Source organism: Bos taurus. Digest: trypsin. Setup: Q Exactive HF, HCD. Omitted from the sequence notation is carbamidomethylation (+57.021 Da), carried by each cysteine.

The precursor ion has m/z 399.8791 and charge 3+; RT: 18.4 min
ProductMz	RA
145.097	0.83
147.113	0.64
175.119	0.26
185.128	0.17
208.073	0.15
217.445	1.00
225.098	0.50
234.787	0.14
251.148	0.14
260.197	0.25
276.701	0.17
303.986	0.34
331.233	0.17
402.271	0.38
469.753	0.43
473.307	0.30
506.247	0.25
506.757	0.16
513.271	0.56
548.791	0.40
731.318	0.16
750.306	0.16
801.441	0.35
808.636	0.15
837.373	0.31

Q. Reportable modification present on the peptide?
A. None to report.

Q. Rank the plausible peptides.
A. TASHEQAAAALK - firm

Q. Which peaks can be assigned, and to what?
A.
a(2): 145.097
y(1): 147.113
internal AL: 185.128
internal SH: 225.098
y(2): 260.197
y(3): 331.233
y(4): 402.271
y(9)++: 469.753
y(5): 473.307
y(10)++: 513.271
y(11)++: 548.791
y(8): 801.441

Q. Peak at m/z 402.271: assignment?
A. The peak at m/z 402.271 comes from y(4), that is, the last 4 residues (AALK), charge 1+.